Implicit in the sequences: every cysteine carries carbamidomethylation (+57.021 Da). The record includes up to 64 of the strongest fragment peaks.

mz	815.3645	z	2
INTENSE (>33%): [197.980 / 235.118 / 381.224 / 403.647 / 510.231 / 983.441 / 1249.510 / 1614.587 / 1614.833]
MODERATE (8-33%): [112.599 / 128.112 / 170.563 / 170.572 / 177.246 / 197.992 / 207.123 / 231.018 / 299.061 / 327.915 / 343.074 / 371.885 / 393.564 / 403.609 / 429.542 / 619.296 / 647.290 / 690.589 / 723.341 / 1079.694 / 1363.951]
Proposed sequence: DSGLHHPSDSTDPHK
Confidence in the match: 0.60
Alternatives: none found
Measured neutral mass: 1628.714 Da
Peak annotations: {"y3+": 381.22, "y9+": 983.44, "b5+": 510.23, "b6+": 647.29, "b12+": 1249.51, "a6+": 619.30}

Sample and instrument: Sampled organism(s): Schistosoma mansoni. Reanalysis of shotgun proteomics data from dissected esophageal fragments of adult Schistosoma mansoni worms, aimed at characterising esophageal gland proteins (such as MEG proteins) as potential vaccine antigens. The original design compared esophageal fragments with the posterior male body as a reference proteome. Dissected worm fragments were sonicated, denatured with RapiGest, reduced, alkylated and trypsin-digested; 700 ng of peptides per run were separated over a 90 min gradient on a Q Exactive HF in positive mode with Top16 DDA. Experimental condition: material: esophageal fragment of adult worm; time: adult, 45 days after mouse infection. The proteins underwent trypsin digestion. Measurements were performed with Q Exactive HF as the instrument.